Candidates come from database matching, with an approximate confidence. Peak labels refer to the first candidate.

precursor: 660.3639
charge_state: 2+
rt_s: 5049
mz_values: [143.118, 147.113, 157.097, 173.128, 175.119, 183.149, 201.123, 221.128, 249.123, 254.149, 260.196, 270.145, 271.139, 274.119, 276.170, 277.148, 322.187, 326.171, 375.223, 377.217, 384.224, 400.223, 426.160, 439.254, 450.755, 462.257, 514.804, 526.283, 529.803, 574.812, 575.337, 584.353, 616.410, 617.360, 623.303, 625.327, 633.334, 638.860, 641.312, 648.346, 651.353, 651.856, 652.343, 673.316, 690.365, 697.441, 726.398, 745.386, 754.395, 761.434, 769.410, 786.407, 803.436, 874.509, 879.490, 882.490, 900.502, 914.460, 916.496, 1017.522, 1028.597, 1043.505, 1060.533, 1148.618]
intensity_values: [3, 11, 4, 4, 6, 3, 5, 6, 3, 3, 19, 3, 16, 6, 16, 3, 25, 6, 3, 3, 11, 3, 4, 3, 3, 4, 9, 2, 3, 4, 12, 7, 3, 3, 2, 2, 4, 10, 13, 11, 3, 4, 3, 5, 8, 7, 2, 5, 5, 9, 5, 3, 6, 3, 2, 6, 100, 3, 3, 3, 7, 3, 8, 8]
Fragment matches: 147.113 y1 | 173.128 int. LS-CO | 201.123 int. LS | 260.196 y2 | 274.119 b2-H2O | 276.170 int. FK | 326.171 int. PID | 375.223 y3 | 439.254 int. PIDL | 450.755 y8^2 | 462.257 y4 | 514.804 y9^2 | 526.283 int. PIDLS | 575.337 y5 | 641.312 int. PIDLSD | 651.353 prec-H2O^2 | 651.856 prec-NH3^2 | 690.365 y6 | 745.386 b6 | 882.490 y8-H2O | 900.502 y8 | 1028.597 y9 | 1043.505 b9-NH3 | 1060.533 b9
Top candidate: (+43.01)-TFKPIDLSDLK - 99%
Modifications: carbamylation on the N-terminus
Chemical formula: C60H98N14O19
Monoisotopic mass: 1318.7133 Da
Precursor error: -0.0 ppm
Share of listed intensity explained: 55%
Bond coverage: 8 of 10
From protein: Mapk-regulated corepressor-interacting protein 1 (MCRIP1, C9JLW8)
Taxon: Homo sapiens
Measured neutral mass: 1318.713 Da
Order not fixed by the main ion series: T1-F2, P4-I5

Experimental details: The sample was sourced from Homo sapiens. The sample: strain: NB4; material: cells; medium: RPMI-1640; method: label-free nanoLC-MS/MS, Q Exactive, Top10 HCD. Proteolysis: trypsin. The spectra were recorded with HCD fragmentation.